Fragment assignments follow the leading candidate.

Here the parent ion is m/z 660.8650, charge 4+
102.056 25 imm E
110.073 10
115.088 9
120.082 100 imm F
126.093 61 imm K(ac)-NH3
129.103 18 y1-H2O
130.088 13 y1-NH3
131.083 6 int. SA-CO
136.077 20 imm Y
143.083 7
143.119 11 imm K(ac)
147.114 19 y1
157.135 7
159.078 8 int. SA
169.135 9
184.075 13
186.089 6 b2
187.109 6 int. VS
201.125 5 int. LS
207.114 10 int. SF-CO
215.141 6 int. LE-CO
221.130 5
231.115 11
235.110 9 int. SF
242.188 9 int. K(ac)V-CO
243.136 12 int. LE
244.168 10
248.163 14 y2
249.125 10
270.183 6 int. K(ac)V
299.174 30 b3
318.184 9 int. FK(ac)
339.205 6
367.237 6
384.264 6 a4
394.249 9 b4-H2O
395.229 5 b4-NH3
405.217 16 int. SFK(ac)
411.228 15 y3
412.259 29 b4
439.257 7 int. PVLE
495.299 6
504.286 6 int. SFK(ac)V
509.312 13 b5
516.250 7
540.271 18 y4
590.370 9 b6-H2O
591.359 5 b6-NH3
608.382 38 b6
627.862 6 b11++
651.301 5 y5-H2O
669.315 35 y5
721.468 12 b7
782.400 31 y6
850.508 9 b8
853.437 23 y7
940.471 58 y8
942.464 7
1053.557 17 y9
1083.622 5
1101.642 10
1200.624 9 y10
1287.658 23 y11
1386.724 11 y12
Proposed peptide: QGLLPVLESFK(ac)VSFLSALEEYTK
Estimated confidence: 0.99
Elemental formula: C124H194N26O37
Calculated monoisotopic mass: 2639.4098 Da
Precursor error: +8.0 ppm
Share of listed intensity explained: 86%
Source protein: Apolipoprotein A-I (APOA1, P02647)
Protein's organism: Homo sapiens
Precursor neutral mass: 2639.431 Da
Order taken from the database: Q1-G2, S9-K11

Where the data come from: Species sampled: Homo sapiens. Experimental condition: material: blood plasma; clinical group: obesity; extract: undepleted plasma digest. The peptides result from digestion with trypsin. The data were collected using HCD fragmentation.